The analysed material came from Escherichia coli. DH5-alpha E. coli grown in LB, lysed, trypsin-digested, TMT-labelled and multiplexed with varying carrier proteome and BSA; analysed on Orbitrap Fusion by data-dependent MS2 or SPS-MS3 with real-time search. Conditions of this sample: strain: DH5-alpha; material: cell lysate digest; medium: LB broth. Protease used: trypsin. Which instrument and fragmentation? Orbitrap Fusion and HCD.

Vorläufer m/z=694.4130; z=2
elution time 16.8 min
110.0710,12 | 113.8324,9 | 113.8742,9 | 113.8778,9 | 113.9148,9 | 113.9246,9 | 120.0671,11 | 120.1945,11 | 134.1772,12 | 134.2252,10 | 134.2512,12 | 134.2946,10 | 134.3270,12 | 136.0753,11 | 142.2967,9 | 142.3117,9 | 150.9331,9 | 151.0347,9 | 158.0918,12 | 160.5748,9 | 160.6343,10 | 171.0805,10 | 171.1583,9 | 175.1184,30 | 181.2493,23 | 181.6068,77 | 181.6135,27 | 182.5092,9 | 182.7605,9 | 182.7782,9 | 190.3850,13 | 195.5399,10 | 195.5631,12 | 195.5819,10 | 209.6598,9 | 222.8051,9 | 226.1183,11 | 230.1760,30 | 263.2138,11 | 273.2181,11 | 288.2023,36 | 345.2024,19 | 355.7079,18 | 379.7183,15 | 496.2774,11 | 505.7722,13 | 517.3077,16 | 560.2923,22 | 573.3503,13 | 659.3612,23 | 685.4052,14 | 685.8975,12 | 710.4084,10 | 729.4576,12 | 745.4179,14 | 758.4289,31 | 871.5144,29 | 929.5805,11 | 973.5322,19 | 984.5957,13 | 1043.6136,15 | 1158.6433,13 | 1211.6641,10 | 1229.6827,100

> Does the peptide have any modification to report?
Yes, the peptide bears a TMT 6/10/11-plex tag on the N-terminus.

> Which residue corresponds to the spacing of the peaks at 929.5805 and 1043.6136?
The residue mass of asparagine (N) is 114.0429, which matches the gap of 114.0331.

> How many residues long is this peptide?
11 amino acid residues.

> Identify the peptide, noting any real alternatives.
(tmt)-DNTVVIITAGR
Estimated probability: 0.99

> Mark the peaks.
158.0918 -> y1-NH3+ | 175.1184 -> y1+ | 345.2024 -> b1+ | 517.3077 -> y5+ | 560.2923 -> b3+ | 659.3612 -> b4+ | 685.4052 -> parent-H2O++ | 685.8975 -> parent-NH3++ | 729.4576 -> y7+ | 758.4289 -> b5+ | 871.5144 -> b6+ | 929.5805 -> y9+ | 984.5957 -> b7+ | 1043.6136 -> y10+

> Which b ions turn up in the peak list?
b1, b3, b4, b5, b6 and b7.

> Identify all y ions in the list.
y1, y5, y7, y9 and y10.